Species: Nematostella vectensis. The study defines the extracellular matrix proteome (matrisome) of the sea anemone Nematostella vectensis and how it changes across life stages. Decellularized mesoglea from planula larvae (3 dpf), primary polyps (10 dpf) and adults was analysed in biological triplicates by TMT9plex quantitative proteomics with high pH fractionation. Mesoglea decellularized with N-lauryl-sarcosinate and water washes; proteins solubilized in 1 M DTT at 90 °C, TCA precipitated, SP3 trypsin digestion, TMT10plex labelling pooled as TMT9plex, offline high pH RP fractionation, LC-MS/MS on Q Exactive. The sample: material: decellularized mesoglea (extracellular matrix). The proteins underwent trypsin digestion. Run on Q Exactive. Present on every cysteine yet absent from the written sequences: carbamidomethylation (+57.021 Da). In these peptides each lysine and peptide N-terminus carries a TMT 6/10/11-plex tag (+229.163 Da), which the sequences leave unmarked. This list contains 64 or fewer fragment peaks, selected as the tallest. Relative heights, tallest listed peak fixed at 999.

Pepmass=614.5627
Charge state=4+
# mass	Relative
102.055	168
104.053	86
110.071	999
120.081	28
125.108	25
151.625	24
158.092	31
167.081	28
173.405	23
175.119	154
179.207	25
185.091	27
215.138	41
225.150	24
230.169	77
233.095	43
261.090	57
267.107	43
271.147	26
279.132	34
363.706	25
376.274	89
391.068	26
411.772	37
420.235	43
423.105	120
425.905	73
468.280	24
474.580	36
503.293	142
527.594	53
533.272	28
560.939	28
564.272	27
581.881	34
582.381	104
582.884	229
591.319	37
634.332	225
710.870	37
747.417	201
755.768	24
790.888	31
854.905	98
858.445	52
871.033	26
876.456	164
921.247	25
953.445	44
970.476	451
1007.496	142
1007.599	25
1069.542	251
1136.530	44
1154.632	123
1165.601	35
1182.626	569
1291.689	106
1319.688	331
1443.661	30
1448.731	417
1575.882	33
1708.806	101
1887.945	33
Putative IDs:
1. PQDREDVIHEMEIMNTIR (0.99)
Modifications: only the fixed ones
Calculated monoisotopic mass: 2454.2198 Da
Explained intensity: 78%
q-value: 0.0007
Measured neutral mass: 2454.222 Da
Stretches of unproven order: P1-R4, E5-D6, N15-I17
Explained peaks: imm(E) at 102.055, imm(M) at 104.053, imm(H) at 110.071, y1-NH3 at 158.092, y1 at 175.119, internal-TI at 215.138, whole tag at 230.169, internal-EM-CO at 233.095, internal-EM at 261.090, internal-HE at 267.107, b4^2 at 363.706, y4 at 503.293, y5 at 634.332, y6 at 747.417, b12^2 at 854.905, y7-H2O at 858.445, y7 at 876.456, b6-NH3 at 953.445, b6 at 970.476, y8 at 1007.496, b7 at 1069.542, y9 at 1136.530, a8 at 1154.632, b8-NH3 at 1165.601, b8 at 1182.626, a9 at 1291.689, b9 at 1319.688, b10 at 1448.731, b12 at 1708.806